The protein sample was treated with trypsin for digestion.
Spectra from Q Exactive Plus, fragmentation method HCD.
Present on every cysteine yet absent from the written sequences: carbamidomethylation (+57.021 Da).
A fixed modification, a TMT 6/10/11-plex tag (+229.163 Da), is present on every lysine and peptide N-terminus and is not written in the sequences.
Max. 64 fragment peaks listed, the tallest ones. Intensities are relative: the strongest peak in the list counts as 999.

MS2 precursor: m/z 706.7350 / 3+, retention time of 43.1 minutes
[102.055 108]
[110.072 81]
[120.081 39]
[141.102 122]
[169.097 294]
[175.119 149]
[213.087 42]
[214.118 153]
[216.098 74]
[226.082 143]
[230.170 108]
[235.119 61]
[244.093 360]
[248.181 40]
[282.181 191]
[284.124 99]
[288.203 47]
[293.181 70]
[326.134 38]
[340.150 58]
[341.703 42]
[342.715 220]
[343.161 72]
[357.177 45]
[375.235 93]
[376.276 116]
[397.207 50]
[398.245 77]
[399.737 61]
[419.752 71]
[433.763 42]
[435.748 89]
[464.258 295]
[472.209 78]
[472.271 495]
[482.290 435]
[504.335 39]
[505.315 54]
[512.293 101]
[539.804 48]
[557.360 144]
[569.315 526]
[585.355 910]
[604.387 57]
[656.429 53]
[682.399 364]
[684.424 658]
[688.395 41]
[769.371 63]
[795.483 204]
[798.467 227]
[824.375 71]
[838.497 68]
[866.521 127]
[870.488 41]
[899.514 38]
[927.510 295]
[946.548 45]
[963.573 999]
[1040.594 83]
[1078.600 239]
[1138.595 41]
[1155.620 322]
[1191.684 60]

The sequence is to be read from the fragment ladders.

Precursor m/z = 706.7350, charge = 3+, neutral mass = 2117.183 Da.

The y ladder begins at 19.018 (water plus a proton) and is read from the C-terminus:
y1 175.119: +156.101 = R
y2 288.203: +113.084 = L/I
y3 375.235: +87.032 = S
y4 512.293: +137.058 = H
y5 569.315: +57.022 = G
y6 682.399: +113.084 = L/I
y7 795.483: +113.084 = L/I
y8 866.521: +71.038 = A
y9 963.573: +97.052 = P
y10 1078.600: +115.027 = D
y11 1191.684: +113.084 = L/I
Delta (MH+ - last y): 926.51 = a gap, not read here

The b-ion series, read from the N-terminus, with a start of 1.007 (one proton):
b? 472.271: +471.264 = maybe N + Q, after taking off the terminal +229.16; order not shown
b? 585.355: +113.084 = L/I
b? 684.424: +99.069 = V
b? 798.467: +114.043 = N
b? 927.510: +129.043 = E
b? 1040.594: +113.084 = L/I
b? 1155.620: +115.026 = D

So far the sequence reads <471.264>LVNELDPALLGHSLR, with masses in place of the unread parts. L stands for leucine or isoleucine, which have the same mass.

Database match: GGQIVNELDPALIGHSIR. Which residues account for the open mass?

471.264 = (tmt)-GGQ (calculated 471.264)
The whole peptide comes to 2117.180 Da, against 2117.183 measured.

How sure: 99%
Interpreted peaks: [(175.119, "y1"), (288.203, "y2"), (375.235, "y3"), (512.293, "y4"), (569.315, "y5"), (682.399, "y6"), (341.703, "y6²⁺"), (795.483, "y7"), (398.245, "y7²⁺"), (866.521, "y8"), (433.763, "y8²⁺"), (963.573, "y9"), (482.290, "y9²⁺"), (1078.600, "y10"), (539.804, "y10²⁺"), (1191.684, "y11"), (472.271, "b3"), (585.355, "b4"), (684.424, "b5"), (798.467, "b6"), (927.510, "b7"), (1040.594, "b8"), (1155.620, "b9"), (946.548, "y9-NH3"), (1138.595, "b9-NH3"), (557.360, "a4"), (656.429, "a5"), (899.514, "a7"), (141.102, "int PA-CO"), (169.097, "int PA"), (213.087, "int DP"), (214.118, "int VN"), (216.098, "int NE-CO"), (226.082, "int NE-H2O"), (244.093, "int NE"), (282.181, "int PAL"), (284.124, "int DPA"), (343.161, "int VNE"), (357.177, "int NEL"), (397.207, "int LDPA"), (102.055, "immonium E"), (110.072, "immonium H"), (230.170, "tag ion")]